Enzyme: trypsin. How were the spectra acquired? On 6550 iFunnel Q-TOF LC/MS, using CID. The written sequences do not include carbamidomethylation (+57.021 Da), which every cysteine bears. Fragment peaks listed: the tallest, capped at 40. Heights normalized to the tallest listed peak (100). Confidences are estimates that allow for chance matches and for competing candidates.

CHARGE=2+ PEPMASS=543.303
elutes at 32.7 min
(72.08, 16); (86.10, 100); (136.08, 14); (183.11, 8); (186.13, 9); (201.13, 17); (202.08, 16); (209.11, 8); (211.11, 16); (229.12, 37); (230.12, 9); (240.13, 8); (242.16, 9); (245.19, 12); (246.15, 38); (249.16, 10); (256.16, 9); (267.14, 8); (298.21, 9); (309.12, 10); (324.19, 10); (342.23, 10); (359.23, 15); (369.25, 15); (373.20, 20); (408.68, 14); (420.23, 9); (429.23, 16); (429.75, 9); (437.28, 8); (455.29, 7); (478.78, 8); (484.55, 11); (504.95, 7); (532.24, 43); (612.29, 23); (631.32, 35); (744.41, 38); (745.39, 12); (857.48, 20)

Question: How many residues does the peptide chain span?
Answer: Peptide length = 9 residues.

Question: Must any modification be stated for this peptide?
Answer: No reportable modification.

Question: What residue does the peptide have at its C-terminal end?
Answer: Arginine, written R.

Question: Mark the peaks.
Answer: 532.24 -> y4; 631.32 -> y5; 744.41 -> y6; 857.48 -> y7; 478.78 -> y8²⁺; 229.12 -> b2; 455.29 -> b4; 211.11 -> b2-H2O; 324.19 -> b3-H2O; 437.28 -> b4-H2O; 201.13 -> a2; 72.08 -> imm(V); 86.10 -> imm(L/I); 230.12 -> b2 iso1

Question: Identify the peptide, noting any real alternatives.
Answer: EVILVNQDR [99%]

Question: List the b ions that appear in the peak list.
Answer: b2 and b4.